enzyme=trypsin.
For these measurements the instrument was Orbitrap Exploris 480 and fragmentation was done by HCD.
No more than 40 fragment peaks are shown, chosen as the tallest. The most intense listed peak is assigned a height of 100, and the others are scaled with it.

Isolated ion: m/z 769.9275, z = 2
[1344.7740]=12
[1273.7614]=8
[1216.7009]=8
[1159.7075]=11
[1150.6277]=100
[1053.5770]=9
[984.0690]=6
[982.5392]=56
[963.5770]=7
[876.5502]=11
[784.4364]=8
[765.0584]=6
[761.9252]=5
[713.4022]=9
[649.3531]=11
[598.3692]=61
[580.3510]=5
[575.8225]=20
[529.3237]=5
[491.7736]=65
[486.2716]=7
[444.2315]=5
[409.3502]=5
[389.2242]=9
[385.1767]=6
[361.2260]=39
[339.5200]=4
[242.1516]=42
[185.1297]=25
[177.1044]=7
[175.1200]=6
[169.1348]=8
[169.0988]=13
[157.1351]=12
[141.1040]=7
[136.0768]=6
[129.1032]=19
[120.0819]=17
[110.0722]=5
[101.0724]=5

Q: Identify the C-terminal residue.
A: Arginine (R).

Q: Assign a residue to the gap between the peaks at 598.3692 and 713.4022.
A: The residue mass of aspartate (D) is 115.0269, which matches the gap of 115.0330.

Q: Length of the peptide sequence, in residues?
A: The peptide is 16 residues long.

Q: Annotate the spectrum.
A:
- y1 +R, 175.1200
- y6, 598.3692
- y7 +D, 713.4022
- y8 +A, 784.4364
- y10 +PT, 982.5392
- y10^2, 491.7736
- y11 +A, 1053.5770
- y12 +P, 1150.6277
- y12^2, 575.8225
- y13^2 +F, 649.3531
- b2 +IA, 185.1297
- b3 +G, 242.1516
- b4 +F, 389.2242
- b5 +P, 486.2716
- a2, 157.1351
- a4, 361.2260
- int. PA-CO, 141.1040
- int. PA, 169.0988
- int. PTAD, 385.1767
- immonium F, 120.0819

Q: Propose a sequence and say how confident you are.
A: IAGFPAPTADPAALAR
Est. probability: 0.99

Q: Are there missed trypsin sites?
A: There are none.

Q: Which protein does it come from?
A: DUF1800 domain-containing protein (C3Y92_15365, A0A4P6HMS5, Solidesulfovibrio carbinolicus), residues 448 to 463.

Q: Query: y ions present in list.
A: y1, y6, y7, y8, y10, y11, y12 and y13.